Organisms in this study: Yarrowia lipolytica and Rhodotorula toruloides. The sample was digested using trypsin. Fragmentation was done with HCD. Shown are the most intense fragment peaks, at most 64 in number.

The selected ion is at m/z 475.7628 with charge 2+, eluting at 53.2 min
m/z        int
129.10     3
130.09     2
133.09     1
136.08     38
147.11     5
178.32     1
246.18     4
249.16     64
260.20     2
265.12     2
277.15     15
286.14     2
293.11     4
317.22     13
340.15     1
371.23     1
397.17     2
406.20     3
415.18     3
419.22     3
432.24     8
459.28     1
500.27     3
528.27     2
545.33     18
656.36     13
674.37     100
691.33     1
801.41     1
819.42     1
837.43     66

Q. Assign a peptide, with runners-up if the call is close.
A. LYELDGLK - confident, 99%

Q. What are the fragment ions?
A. y1-H2O at 129.10, y1-NH3 at 130.09, imm. Y at 136.08, y1 at 147.11, a2 at 249.16, y2 at 260.20, internal YE-CO at 265.12, b2 at 277.15, internal LDG at 286.14, internal YE at 293.11, y3 at 317.22, b3 at 406.20, internal ELDG at 415.18, y7^2 at 419.22, y4 at 432.24, y5 at 545.33, y6-H2O at 656.36, y6 at 674.37, b6 at 691.33, y7-H2O at 819.42, y7 at 837.43

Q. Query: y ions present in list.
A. y1, y2, y3, y4, y5, y6 and y7.

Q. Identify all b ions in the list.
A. b2, b3 and b6.

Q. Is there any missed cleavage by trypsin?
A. No, none.